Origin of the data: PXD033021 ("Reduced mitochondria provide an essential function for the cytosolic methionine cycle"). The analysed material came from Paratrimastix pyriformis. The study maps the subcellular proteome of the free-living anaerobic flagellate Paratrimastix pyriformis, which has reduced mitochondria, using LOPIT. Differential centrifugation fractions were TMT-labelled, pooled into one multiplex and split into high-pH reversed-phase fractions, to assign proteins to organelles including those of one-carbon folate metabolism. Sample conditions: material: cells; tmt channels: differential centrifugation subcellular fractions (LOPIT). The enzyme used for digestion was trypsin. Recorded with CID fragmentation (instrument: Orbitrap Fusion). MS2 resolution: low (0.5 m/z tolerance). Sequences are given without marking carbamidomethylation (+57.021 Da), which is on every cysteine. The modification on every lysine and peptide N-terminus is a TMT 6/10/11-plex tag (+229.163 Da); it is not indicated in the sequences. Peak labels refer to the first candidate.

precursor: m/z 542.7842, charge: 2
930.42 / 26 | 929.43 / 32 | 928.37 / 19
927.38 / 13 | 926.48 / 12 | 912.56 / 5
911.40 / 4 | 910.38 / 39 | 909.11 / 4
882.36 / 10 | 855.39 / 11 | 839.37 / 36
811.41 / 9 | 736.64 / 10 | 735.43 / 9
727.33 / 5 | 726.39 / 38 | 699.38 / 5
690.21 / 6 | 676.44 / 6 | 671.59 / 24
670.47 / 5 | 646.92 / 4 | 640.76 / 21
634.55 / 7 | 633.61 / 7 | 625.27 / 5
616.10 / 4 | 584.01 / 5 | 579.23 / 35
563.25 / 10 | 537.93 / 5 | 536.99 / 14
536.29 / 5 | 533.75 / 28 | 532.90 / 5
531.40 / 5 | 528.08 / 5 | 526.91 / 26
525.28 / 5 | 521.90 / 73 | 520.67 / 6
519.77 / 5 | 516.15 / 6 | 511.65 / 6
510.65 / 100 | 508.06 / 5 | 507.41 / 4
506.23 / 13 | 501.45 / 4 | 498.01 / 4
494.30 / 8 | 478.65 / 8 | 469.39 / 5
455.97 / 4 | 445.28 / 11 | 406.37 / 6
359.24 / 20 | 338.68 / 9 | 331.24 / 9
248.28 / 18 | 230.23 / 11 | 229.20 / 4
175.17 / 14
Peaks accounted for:
ion	m/z
y_1	175.17
y_4	506.23
y_5	563.25
y_6	726.39
b_1	359.24
b_3	579.23
b_4	676.44
b_5	839.37
b_6	910.38
a_1	331.24
a_2	494.30
a_5	811.41
precursor-H2O++	533.75
y_4 13C	507.41
y_6 13C	727.33
b_6 13C	911.40
Putative peptide: EYGPYAR, probability 99%
Mods: only the fixed ones
Chemical formula: C47[13C]4H74N11[15N]O14
Monoisotopic mass: 1083.5552 Da
Precursor error: -1.2 ppm
Share of listed intensity explained: 32%
Backbone bonds with an ion: 6 of 6
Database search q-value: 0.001
Protein match: Myotubularin-related protein 2 (PAPYR_3456, A0ABQ8UMM0)
Location: 1372-1378
Protein's organism: Paratrimastix pyriformis
Order taken from the database: none